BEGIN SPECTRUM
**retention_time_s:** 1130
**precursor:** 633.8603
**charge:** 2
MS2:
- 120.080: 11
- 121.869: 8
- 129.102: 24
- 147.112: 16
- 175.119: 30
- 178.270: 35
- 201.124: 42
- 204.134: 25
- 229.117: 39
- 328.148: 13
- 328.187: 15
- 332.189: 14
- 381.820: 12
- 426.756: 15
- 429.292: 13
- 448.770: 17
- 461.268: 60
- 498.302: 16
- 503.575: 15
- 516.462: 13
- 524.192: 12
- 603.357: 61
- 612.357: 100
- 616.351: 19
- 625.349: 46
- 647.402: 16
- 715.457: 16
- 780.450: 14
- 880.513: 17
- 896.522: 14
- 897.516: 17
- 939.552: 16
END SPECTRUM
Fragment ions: y8-H2O^2 = 461.268 | p-NH3^2 = 625.349 | a2 = 201.124 | b2 = 229.117 | y2 = 204.134 | y1-H2O = 129.102 | y6 = 715.457 | y1 = 147.112 | y8 = 939.552 | y7^2 = 426.756 | b3 = 328.187 | y3 = 332.189
Hits: {"EVVSHVIK[Carbamyl]QGK": "80%"}
Observed mass: 1265.706 Da

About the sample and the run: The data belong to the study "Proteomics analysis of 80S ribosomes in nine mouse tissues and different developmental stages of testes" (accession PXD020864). Sampled organism(s): Mus musculus. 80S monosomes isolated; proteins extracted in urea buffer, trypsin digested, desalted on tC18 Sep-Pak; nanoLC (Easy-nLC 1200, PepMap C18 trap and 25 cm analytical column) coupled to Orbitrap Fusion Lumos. The sample: material: liver; time: adult; extract: 80S ribosome (monosome) proteins. The peptides result from digestion with trypsin. How were the spectra acquired? On Orbitrap Fusion Lumos, using HCD.